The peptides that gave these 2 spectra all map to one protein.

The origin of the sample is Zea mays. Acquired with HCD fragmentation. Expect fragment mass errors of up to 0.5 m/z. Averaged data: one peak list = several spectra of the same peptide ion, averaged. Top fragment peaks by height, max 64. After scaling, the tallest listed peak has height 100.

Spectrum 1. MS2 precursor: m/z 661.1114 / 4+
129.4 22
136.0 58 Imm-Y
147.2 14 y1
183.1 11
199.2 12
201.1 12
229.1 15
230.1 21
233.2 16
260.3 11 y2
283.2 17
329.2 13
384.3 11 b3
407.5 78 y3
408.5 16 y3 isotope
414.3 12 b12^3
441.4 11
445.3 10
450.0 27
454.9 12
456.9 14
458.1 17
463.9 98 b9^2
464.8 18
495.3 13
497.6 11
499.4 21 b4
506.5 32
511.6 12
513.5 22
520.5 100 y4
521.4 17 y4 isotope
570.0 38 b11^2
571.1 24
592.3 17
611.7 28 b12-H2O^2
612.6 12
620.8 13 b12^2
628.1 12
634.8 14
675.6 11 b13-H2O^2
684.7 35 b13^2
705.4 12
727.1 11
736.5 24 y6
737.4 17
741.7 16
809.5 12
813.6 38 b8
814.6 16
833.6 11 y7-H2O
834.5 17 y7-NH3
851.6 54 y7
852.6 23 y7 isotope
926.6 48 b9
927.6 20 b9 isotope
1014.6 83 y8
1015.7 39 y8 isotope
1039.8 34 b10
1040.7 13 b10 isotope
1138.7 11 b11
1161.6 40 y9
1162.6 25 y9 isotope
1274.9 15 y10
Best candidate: RKVDAGADLIVTQLFYDTDIFLK
How sure: 0.99

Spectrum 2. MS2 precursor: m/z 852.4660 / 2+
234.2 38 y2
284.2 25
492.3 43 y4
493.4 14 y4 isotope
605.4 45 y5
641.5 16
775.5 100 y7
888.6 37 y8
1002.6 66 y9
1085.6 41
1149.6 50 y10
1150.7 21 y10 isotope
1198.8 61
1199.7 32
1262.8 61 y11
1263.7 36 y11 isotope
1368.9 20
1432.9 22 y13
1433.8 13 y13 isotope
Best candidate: SAIGILM[Oxidation]NLGLIEESK
How sure: 0.99

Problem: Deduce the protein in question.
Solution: Methylenetetrahydrofolate reductase (NADH) 1 (Q9SE94).

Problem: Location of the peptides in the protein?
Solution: RKVDAGADLIVTQLFYDTDIFLK (181-203), SAIGILMNLGLIEESK (292-307).

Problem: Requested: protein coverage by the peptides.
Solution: 39 out of 593 residues (7%).